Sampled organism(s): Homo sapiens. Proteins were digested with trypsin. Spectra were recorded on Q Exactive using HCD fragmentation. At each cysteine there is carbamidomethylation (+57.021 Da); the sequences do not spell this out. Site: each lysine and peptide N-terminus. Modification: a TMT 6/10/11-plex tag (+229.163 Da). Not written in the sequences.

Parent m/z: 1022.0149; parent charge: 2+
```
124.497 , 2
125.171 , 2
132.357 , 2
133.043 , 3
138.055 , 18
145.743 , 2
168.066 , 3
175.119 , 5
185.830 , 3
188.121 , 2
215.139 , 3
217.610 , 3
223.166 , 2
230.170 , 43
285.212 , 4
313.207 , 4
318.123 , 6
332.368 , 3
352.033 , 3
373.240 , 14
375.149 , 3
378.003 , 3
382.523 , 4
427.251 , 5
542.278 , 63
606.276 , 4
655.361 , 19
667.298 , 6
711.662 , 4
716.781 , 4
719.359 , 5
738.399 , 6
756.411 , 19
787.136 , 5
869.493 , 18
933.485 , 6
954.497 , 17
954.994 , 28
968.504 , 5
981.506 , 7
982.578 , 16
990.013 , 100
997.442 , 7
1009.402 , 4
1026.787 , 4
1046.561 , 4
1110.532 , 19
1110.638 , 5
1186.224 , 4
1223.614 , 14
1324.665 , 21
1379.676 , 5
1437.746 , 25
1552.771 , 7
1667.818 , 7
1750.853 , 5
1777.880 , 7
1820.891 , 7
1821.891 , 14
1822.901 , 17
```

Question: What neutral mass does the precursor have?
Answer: Multiplying (m/z − 1.00728) by 2 gives a neutral mass of 2042.015 Da.

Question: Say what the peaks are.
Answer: 175.119 y1 +R; 667.298 y5; 997.442 y8 +QTT; 1110.532 y9 +I; 1223.614 y10 +I; 1324.665 y11 +T; 1437.746 y12 +L; 1552.771 y13 +D; 606.276 b3 +M[Oxidation]ND; 719.359 b4 +L; 933.485 b6 +TI; 1046.561 b7 +I; 318.123 y2-NH3; 427.251 b2-CH4SO; 542.278 b3-CH4SO; 655.361 b4-CH4SO; 756.411 b5-CH4SO; 869.493 b6-CH4SO; 982.578 b7-CH4SO; 1110.638 b8-CH4SO; 990.013 p-CH4SO++; 133.043 immonium C(cam); 230.170 tag ion

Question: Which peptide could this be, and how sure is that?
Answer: M[Oxidation]NDLTIIQTTQGFCR 99%

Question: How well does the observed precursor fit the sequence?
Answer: By calculation the m/z is 1022.0137, which means an error of +1.2 ppm.

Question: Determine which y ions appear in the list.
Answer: y1, y5, y8, y9, y10, y11, y12 and y13.

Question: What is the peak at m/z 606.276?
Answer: m/z 606.276 is due to b3, that is, the first 3 residues (MND), charge 1+.

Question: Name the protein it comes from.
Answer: Phosphopentomutase (PGM2, Q96G03), residues 73 to 87.